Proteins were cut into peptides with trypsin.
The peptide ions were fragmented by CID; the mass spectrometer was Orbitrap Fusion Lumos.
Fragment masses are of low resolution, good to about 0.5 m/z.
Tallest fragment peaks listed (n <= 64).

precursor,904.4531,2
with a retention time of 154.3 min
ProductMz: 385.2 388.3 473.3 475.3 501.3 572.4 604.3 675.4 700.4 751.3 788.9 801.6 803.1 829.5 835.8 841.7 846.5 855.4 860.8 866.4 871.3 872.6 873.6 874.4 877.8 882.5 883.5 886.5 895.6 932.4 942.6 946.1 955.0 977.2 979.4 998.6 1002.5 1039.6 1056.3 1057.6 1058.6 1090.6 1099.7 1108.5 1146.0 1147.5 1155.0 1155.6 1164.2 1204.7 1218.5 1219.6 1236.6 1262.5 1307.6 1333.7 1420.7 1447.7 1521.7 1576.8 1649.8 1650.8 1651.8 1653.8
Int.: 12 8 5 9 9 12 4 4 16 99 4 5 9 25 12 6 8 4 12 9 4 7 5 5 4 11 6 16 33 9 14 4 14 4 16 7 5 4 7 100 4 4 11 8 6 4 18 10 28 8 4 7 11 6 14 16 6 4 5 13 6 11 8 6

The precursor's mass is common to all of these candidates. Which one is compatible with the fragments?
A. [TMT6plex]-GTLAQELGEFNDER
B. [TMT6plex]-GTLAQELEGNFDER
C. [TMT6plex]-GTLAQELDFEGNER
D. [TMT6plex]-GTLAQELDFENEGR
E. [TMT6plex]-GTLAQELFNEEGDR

[TMT6plex]-GTLAQELDFENEGR (D).

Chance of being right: 0.99
Annotation:
475.3: y4
604.3: y5
751.3: y6
866.4: y7
979.4: y8
1108.5: y9
1236.6: y10
1307.6: y11
1420.7: y12
1521.7: y13
388.3: b2
501.3: b3
572.4: b4
700.4: b5
829.5: b6
942.6: b7
1057.6: b8
1204.7: b9
1333.7: b10
1447.7: b11
1576.8: b12
1090.6: y9-H2O
1218.5: y10-H2O
1219.6: y10-NH3
1039.6: b8-H2O
473.3: a3
801.6: a6
895.6: prec-H2O++
1058.6: b8 isotope